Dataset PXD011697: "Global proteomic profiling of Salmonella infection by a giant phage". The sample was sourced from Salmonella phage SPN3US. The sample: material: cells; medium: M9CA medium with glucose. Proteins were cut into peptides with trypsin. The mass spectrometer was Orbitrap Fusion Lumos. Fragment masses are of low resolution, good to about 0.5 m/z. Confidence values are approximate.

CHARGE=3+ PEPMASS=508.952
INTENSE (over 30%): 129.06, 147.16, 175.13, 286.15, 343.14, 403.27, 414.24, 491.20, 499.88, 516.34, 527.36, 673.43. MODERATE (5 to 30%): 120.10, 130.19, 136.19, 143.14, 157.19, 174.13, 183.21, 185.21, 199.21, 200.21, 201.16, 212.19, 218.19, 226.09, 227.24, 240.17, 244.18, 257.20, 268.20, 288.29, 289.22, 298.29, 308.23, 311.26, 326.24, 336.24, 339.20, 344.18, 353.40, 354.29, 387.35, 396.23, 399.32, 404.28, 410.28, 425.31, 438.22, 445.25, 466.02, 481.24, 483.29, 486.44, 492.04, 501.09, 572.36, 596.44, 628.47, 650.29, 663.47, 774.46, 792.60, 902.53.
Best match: GDLLLAANETLAPAR
Estimated confidence: high, 90%
Mods: none | Formula: C66H113N19O22 | Theoretical neutral mass: 1523.8308 Da | Explained intensity: 25% | Neutral mass: 1523.834 Da
Peaks accounted for:
175.13  y1
343.14  y3
414.24  y4
527.36  y5
628.47  y6
286.15  b3
399.32  b4
499.88  b10^2
326.24  y3-NH3
396.23  y4-H2O